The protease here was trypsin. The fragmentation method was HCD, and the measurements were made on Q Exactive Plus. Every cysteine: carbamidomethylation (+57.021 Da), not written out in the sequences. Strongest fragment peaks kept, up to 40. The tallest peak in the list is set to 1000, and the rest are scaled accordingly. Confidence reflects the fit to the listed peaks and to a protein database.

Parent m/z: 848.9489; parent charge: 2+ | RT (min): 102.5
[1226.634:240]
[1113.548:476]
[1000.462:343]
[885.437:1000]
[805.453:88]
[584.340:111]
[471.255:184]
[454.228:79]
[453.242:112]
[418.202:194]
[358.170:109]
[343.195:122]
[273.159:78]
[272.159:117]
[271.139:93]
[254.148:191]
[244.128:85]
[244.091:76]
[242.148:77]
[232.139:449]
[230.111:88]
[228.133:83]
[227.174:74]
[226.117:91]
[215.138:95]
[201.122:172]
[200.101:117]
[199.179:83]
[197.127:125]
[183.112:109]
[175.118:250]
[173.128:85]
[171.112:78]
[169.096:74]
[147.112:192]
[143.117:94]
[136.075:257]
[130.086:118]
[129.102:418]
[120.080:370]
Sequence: LSAAQIIDPAALDADGR
Assignment confidence: confident
Share of listed intensity explained: 70%
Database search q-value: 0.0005
Neutral mass: 1695.883 Da
Stretches of unproven order: L1-S2, P9-D13, A14-D15
Assigned peaks: 169.10: int PA, 173.13: a2, 175.12: y1, 183.11: b2-H2O, 199.18: int II-CO, 200.10: int AQ, 201.12: b2, 227.17: int II, 230.11: int SAA, 232.14: y2, 242.15: int QI, 244.09: int ADG, 254.15: b3-H2O, 271.14: int AAQ, 272.16: b3, 343.20: b4, 358.17: int SAAQ, 418.20: y4, 453.24: b5-H2O, 454.23: b5-NH3, 471.26: b5, 584.34: b6, 885.44: y9, 1000.46: y10, 1113.55: y11, 1226.63: y12